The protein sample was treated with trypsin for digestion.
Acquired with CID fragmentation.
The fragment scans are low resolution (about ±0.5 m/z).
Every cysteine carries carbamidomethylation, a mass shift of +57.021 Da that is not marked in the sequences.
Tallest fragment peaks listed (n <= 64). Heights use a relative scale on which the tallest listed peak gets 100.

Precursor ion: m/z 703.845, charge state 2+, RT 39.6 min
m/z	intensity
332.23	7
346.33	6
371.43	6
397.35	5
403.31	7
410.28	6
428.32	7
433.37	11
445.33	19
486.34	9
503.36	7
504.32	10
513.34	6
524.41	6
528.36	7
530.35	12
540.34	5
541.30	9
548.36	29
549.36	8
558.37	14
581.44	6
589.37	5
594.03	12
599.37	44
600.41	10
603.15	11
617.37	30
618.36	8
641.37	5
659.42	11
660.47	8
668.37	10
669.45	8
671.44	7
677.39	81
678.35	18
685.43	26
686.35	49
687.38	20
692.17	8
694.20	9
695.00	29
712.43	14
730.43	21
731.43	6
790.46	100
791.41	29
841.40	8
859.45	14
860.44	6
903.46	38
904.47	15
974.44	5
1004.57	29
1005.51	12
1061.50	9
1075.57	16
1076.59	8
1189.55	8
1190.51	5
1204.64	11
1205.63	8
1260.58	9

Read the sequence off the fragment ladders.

With a charge of 2+, the precursor at m/z 703.845 amounts to 1405.675 Da as a neutral molecule.

y series | from C-terminus | start H2O + H+ (19.018):
y? 346.33: +327.31 = residues left unassigned
y? 433.37: +87.04 = S
y? 548.36: +114.99 = D
y? 677.39: +129.03 = E
y? 790.46: +113.07 = L/I
y? 903.46: +113.00 = L/I
y? 1004.57: +101.11 = T
y? 1075.57: +71.00 = A
y? 1204.64: +129.07 = E
End of the y ladder to MH+: 202.04 = a gap, perhaps A + M, or D + S, or T + T

b series, N-terminal residue first, counted from a proton (1.007):
b? 332.23: +331.22 = residues left unassigned
b? 403.31: +71.08 = A
b? 504.32: +101.01 = T
b? 617.37: +113.05 = L/I
b? 730.43: +113.06 = L/I
b? 859.45: +129.02 = E
b? 974.44: +114.99 = D
b? 1061.50: +87.06 = S
b? 1189.55: +128.05 = a gap, perhaps K/Q, or A + G
b? 1260.58: +71.03 = A
Taking water and the last b ion from MH+ leaves 128.09 = K/Q

Putting the steps together: [202.04 Da]EATLLEDS[128.05 Da]A(K/Q). This is not a full sequence. Leu and Ile weigh the same, so both are written L.

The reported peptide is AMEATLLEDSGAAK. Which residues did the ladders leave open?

AM weighs 202.078, for the gap of 202.04.
GA weighs 128.059, for the gap of 128.05.
The peptide's calculated mass is 1405.676 Da.

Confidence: firm, 99%
Peak assignments: {"332.23": "b(3)", "346.33": "y(4)", "403.31": "b(4)", "433.37": "y(5)", "486.34": "b(5)-H2O", "504.32": "b(5)", "530.35": "y(6)-H2O", "548.36": "y(6)", "549.36": "y(6)+i", "589.37": "a(6)", "594.03": "y(12)-H2O^2", "599.37": "b(6)-H2O", "600.41": "b(6)-H2O+i", "603.15": "y(12)^2", "617.37": "b(6)", "618.36": "b(6)+i", "659.42": "y(13)-H2O^2 or y(7)-H2O", "668.37": "y(13)^2", "677.39": "y(7)", "678.35": "y(7)+i", "695.00": "parent-H2O^2", "712.43": "b(7)-H2O", "730.43": "b(7)", "731.43": "b(7)+i", "790.46": "y(8)", "791.41": "y(8)+i", "841.40": "b(8)-H2O", "859.45": "b(8)", "860.44": "b(8)+i", "903.46": "y(9)", "904.47": "y(9)+i", "974.44": "b(9)", "1004.57": "y(10)", "1005.51": "y(10)+i", "1061.50": "b(10)", "1075.57": "y(11)", "1076.59": "y(11)+i", "1189.55": "b(12)", "1190.51": "b(12)+i", "1204.64": "y(12)", "1205.63": "y(12)+i", "1260.58": "b(13)"}